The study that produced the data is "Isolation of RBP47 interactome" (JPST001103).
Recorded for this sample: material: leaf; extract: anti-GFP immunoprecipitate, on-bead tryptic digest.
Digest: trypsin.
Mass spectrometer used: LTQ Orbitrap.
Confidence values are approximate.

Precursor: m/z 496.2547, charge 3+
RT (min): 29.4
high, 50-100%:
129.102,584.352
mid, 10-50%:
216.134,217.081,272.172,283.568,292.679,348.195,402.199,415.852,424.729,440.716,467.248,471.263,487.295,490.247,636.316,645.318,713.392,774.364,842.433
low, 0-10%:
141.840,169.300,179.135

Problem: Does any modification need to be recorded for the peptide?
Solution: Negative.

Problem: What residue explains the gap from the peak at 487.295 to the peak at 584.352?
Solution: The separation is 97.057, consistent with proline (P) at residue mass 97.053.

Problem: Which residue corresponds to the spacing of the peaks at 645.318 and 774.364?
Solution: A residue mass of 129.043, that of glutamate (E), matches the observed gap of 129.046.

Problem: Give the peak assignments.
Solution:
y5: 584.352
y5^2: 292.679
y11^2: 636.316
y7: 842.433
y6-18^2: 348.195
b2: 216.134
y6: 713.392
y2: 272.172
b7: 774.364
y4: 487.295
precursor-18^3: 490.247
int(SE): 217.081
y8^2: 471.263
b6: 645.318

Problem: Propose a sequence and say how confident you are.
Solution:
1. SKSENVEEPSKPR | almost certain

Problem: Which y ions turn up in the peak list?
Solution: y2, y4, y5, y6, y7, y8 and y11.

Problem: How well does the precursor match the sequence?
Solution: m/z (calc) = 496.2547; error = 0.0 ppm.